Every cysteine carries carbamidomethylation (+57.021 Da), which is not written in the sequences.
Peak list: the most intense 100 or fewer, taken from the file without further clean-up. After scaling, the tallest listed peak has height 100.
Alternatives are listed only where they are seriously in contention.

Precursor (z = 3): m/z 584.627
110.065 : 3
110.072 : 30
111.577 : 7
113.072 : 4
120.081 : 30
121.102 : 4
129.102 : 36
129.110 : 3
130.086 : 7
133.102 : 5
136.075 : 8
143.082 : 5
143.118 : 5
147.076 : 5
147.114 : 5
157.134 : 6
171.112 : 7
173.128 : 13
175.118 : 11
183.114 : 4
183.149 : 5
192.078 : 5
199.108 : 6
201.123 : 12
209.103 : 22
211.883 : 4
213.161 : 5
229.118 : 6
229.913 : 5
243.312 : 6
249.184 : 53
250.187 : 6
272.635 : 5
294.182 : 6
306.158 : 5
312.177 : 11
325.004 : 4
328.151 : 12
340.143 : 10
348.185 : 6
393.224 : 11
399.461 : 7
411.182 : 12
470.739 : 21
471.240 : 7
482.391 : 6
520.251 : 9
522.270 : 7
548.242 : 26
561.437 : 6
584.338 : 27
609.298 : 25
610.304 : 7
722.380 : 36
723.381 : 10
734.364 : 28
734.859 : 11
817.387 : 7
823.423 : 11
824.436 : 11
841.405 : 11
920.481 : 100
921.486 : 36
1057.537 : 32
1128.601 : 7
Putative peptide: ARVCHAHPTLSEAFR (almost certain)
Chemical formula: C75H118N26O21S | Share of listed intensity explained: 47% | Bond coverage: 8 of 14 | Protein: Dihydrolipoyl dehydrogenase, mitochondrial (DLD, P09622) | Location: 481-495 | Protein's organism: Homo sapiens
Peaks accounted for: 110.072 = H immonium, 120.081 = F immonium, 171.112 = int(PT-CO), 173.128 = int(LS-CO), 175.118 = y1+, 183.114 = int(LS-H2O), 199.108 = int(PT), 201.123 = int(LS), 209.103 = int(HA), 393.224 = y3+, 522.270 = y4+, 609.298 = y5+, 610.304 = y5+ 13C, 722.380 = y6+, 723.381 = y6+ 13C, 823.423 = y7+, 920.481 = y8+, 921.486 = y8+ 13C, 1057.537 = y9+

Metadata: The origin of the sample is Homo sapiens. The data were collected using HCD fragmentation.